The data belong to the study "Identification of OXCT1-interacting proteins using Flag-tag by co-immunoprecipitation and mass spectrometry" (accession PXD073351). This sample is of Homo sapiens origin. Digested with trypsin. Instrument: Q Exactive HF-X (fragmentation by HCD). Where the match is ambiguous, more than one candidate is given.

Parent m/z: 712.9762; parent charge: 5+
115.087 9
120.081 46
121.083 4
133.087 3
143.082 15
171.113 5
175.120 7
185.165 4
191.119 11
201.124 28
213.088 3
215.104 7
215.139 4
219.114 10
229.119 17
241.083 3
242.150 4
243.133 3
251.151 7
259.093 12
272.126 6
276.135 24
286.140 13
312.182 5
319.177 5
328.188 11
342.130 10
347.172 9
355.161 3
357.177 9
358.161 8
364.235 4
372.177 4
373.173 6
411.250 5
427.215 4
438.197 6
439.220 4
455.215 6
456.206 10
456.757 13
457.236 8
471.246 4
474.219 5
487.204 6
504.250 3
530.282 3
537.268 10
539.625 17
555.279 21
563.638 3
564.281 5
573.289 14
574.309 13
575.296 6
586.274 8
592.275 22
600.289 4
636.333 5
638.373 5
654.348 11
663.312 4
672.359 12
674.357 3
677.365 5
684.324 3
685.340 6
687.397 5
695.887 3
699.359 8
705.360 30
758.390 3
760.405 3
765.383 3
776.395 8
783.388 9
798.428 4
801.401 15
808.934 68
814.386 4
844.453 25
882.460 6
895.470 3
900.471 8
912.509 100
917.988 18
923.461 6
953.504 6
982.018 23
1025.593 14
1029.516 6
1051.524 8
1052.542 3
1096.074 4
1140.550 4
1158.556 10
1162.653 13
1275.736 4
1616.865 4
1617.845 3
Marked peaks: 175.120 -> y1 | 312.182 -> y2 | 411.250 -> y3 | 574.309 -> y4 | 687.397 -> y5 | 912.509 -> y7 | 456.757 -> y7(2+) | 1025.593 -> y8 | 1162.653 -> y9 | 1275.736 -> y10 | 638.373 -> y10(2+) | 695.887 -> y11(2+) | 760.405 -> y12(2+) | 1616.865 -> y13 | 808.934 -> y13(2+) | 539.625 -> y13(3+) | 844.453 -> y14(2+) | 917.988 -> y15(2+) | 953.504 -> y16(2+) | 982.018 -> y17(2+) | 1096.074 -> y19(2+) | 143.082 -> b2 | 272.126 -> b3 | 373.173 -> b4 | 474.219 -> b5 | 573.289 -> b6 | 672.359 -> b7 | 801.401 -> b8 | 900.471 -> b9 | 1029.516 -> b10 | 1158.556 -> b11 | 798.428 -> y6-NH3 | 355.161 -> b4-H2O | 456.206 -> b5-H2O | 555.279 -> b6-H2O | 654.348 -> b7-H2O | 783.388 -> b8-H2O | 882.460 -> b9-H2O | 1140.550 -> b11-H2O | 115.087 -> a2 | 171.113 -> internal IG | 191.119 -> internal AF-CO | 201.124 -> internal TV | 215.104 -> internal VD | 215.139 -> internal EI-CO | 219.114 -> internal AF | 229.119 -> internal VE | 241.083 -> internal EE-H2O | 242.150 -> internal QI | 243.133 -> internal EI | 251.151 -> internal IH | 259.093 -> internal EE | 276.135 -> internal GAF | 286.140 -> internal DIG | 328.188 -> internal VVE | 342.130 -> internal PED | 347.172 -> internal GAFA | 357.177 -> internal DIGA | 358.161 -> internal EVE | 364.235 -> internal IHI | 372.177 -> internal EEI | 455.215 -> internal PEDI | 471.246 -> internal VEEI | 487.204 -> internal EVEE | 592.275 -> internal PEDIH | 705.360 -> internal PEDIHI | 120.081 -> immonium F | 121.083 -> immonium F 13C
Candidate: AAETTVVEVEEIVDIGAFAPEDIHIPQIYVHR (prob. 99%)
PTMs: none | Monoisotopic mass: 3559.8199 Da | Error: +6.9 ppm | Matched intensity: 85% | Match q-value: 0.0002 | Source protein: Succinyl-CoA:3-ketoacid coenzyme A transferase 1, mitochondrial (OXCT1, P55809) | Position in protein: 237-268 | Species: Homo sapiens | Measured neutral mass: 3559.845 Da | Order not shown by the fragments: I12-V13, D14-I15, P26-Q27